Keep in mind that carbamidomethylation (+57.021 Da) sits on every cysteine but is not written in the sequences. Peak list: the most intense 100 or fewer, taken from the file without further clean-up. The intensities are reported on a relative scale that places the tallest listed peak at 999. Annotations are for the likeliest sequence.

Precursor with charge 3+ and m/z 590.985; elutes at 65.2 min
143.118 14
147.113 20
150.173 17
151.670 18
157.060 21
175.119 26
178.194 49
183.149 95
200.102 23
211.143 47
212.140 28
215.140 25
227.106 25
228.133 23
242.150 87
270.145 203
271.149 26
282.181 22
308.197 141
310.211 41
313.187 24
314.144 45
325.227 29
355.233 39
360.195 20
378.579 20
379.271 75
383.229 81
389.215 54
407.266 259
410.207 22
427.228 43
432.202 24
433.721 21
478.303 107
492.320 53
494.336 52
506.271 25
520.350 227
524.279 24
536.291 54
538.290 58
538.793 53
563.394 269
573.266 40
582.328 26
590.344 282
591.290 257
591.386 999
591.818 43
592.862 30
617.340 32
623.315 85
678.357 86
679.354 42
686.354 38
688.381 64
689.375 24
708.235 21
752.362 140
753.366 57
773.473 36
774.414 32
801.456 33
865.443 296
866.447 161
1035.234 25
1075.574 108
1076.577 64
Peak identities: y1+ 147.113, y4+ 389.215, y5+ 536.291, y6+ 623.315, y7+ 752.362, y8+ 865.443, y10+ 1075.574, y10++ 538.290, b1+ 157.060, b2+ 270.145, b3+ 383.229, b5+ 582.328, y13-NH3++ 686.354, b6-H2O+ 678.357, a2+ 242.150, a3+ 355.233, LQA internal 313.187, QAN internal 314.144, LQAN internal 427.228, b2+ iso1 271.149, y10++ iso1 538.793, y7+ iso1 753.366, y8+ iso1 866.447, y10+ iso1 1076.577
Ranking:
#1 (+27.99)-QLLQANPILESFGNAK | 90%
Calculated monoisotopic mass: 1769.9312 Da; Matched intensity: 33%; Bond coverage: 11 of 15; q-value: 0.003; Protein match: Myosin-10 (MYH10, P35580); Residues: 217-232; Organism: Homo sapiens

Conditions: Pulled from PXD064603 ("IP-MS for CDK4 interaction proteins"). The biological material was derived from Homo sapiens. Protein cleavage by trypsin. The mass spectrometer used was Orbitrap Fusion Lumos, with HCD as the fragmentation method.